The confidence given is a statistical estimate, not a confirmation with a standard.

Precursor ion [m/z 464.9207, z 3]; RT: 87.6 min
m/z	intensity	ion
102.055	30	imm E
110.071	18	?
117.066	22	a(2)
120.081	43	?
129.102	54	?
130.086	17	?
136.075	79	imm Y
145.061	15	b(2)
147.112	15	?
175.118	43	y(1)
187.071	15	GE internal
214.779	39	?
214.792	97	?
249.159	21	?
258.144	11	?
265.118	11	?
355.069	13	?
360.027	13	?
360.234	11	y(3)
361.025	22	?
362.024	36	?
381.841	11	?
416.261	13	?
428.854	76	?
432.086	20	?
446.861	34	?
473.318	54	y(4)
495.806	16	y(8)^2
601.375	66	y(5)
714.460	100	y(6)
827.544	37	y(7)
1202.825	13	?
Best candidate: SGEEYILQIGKR
Posterior probability: 99%
Modifications: none | Chemical formula: C61H101N17O20 | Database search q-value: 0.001 | Observed mass: 1391.740 Da | Order not fixed by the main ion series: S1-G2, G10-K11

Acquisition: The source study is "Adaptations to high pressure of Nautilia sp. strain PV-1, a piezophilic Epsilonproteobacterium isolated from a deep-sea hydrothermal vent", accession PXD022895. Sample origin: Nautilia sp. PV-1. The study examines how hydrostatic pressure affects protein expression in a piezophilic, thermophilic, chemolithoautotrophic deep-sea vent bacterium. Cells were grown in a high-pressure continuous culture at high pressure (20 MPa) and low pressure, and in low-pressure batch culture, and compared by label-free spectral-counting proteomics with two biological and two technical replicates. Sample details: strain: PV-1; material: cells; genome: NZ_CP026530. Cleavage enzyme: trypsin. Recorded on Q Exactive HF.